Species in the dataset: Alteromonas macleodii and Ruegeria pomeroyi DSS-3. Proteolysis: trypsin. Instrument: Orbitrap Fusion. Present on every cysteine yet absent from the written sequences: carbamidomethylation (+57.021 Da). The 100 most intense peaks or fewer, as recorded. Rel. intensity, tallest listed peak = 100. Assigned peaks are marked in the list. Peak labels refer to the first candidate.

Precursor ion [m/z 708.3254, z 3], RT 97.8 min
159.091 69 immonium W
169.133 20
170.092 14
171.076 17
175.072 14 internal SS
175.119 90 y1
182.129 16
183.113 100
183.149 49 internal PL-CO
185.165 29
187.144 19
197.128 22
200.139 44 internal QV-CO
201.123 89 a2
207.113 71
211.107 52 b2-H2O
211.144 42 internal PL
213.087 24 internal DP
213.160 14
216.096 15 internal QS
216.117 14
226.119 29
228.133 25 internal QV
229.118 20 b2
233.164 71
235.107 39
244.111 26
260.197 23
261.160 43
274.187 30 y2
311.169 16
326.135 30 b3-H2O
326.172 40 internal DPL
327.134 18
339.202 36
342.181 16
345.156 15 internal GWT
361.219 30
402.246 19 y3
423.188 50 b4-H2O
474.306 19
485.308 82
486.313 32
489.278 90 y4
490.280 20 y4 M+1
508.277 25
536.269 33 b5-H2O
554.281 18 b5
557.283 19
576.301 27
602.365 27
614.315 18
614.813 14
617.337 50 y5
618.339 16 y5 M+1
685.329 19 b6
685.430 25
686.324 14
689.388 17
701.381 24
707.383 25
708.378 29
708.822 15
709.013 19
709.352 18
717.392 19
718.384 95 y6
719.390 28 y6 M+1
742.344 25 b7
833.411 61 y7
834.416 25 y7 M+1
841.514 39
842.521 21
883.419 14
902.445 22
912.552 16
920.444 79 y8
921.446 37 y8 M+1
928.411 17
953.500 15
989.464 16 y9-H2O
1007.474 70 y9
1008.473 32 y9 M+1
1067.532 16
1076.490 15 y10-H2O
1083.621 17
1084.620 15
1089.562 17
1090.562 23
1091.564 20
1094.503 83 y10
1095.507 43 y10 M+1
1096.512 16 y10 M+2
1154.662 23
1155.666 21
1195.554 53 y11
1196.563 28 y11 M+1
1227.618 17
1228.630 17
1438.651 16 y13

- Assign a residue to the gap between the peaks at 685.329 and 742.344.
  The distance between the peaks is 57.015, which fits the residue mass of glycine (G), 57.021.

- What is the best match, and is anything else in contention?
  EVDPLMGWTSSSDTQSQVR (confident, 99%)

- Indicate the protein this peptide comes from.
  NADH-ubiquinone oxidoreductase family protein (SPO0482, Q5LW61, Ruegeria pomeroyi), residues 34 to 52.

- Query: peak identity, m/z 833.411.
  m/z: 833.411 | Ion: y7 | Description: the last 7 residues (DTQSQVR), charge 1+

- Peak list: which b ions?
  b2, b5, b6 and b7.

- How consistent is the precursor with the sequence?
  The mass error is -4.4 ppm, as the calculated m/z is 708.3285.